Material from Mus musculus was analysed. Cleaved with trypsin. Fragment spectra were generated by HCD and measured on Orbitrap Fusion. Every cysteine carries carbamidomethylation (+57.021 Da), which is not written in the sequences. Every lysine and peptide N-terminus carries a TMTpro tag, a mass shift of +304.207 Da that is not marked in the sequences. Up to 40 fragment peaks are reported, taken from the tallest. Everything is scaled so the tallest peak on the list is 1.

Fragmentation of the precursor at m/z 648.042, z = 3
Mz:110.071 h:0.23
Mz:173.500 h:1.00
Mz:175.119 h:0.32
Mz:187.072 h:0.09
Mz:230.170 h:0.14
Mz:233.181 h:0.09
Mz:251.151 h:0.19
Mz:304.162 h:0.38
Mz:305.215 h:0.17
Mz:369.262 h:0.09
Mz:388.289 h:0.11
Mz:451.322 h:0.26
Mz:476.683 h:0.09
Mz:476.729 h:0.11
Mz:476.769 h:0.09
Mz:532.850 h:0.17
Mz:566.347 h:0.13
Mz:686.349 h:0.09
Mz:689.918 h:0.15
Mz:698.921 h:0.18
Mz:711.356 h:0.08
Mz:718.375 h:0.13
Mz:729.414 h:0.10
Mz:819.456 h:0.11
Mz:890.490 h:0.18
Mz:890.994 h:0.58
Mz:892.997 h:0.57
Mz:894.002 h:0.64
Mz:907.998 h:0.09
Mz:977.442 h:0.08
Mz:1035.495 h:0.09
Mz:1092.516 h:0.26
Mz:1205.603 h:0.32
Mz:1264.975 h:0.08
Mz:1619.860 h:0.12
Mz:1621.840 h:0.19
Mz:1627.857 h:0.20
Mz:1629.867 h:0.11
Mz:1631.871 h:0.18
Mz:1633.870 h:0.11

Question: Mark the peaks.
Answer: 175.119 -> y(1), 304.162 -> y(2), 718.375 -> y(6), 1035.495 -> y(9), 1092.516 -> y(10), 1205.603 -> y(11), 369.262 -> b(1)²⁺, 698.921 -> b(8)²⁺, 689.918 -> b(8)-H2O²⁺, 305.215 -> whole tag

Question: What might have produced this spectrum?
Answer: KLGSTEATIEER
Assignment confidence: 99%
Also possible: n/a

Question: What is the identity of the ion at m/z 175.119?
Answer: What appears at m/z 175.119 is y(1), namely the last residue (R), charge 1+.

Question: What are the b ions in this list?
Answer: b1 and b8.

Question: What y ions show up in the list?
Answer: y1, y2, y6, y9, y10 and y11.

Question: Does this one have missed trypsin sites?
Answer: 1 found, after K1.